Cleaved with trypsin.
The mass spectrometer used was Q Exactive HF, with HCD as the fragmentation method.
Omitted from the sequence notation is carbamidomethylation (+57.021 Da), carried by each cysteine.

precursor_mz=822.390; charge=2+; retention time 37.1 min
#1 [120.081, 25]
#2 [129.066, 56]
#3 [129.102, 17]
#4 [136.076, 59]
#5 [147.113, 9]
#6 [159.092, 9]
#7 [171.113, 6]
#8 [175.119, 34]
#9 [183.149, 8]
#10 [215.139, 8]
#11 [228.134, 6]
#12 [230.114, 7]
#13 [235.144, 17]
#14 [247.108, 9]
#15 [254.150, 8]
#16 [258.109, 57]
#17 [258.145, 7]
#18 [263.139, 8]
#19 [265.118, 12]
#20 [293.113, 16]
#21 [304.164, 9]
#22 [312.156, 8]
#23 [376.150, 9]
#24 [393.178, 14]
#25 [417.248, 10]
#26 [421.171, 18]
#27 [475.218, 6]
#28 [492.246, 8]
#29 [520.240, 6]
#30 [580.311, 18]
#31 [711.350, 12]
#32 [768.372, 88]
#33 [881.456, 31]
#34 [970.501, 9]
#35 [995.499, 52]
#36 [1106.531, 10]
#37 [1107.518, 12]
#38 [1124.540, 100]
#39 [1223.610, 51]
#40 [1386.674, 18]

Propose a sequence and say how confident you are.
GAEYVENLGMYLER (99%)

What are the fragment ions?
b2 (129.07), imm(Y) (136.08), LG internal (171.11), y1 (175.12), NL internal (228.13), a3 (230.11), YV-CO internal (235.14), b3 (258.11), YV internal (263.14), EY-CO internal (265.12), EY internal (293.11), y2 (304.16), a4 (393.18), y3 (417.25), b4 (421.17), a5 (492.25), b5 (520.24), y4 (580.31), y5 (711.35), y6 (768.37), y7 (881.46), y8 (995.50), y9-H2O (1106.53), y9-NH3 (1107.52), y9 (1124.54), y10 (1223.61), y11 (1386.67)

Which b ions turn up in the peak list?
b2, b3, b4 and b5.

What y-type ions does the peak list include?
y1, y2, y3, y4, y5, y6, y7, y8, y9, y10 and y11.

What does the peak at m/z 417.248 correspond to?
The peak at m/z 417.248 comes from y3, that is, the last 3 residues (LER), charge 1+.

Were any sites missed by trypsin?
No site was missed.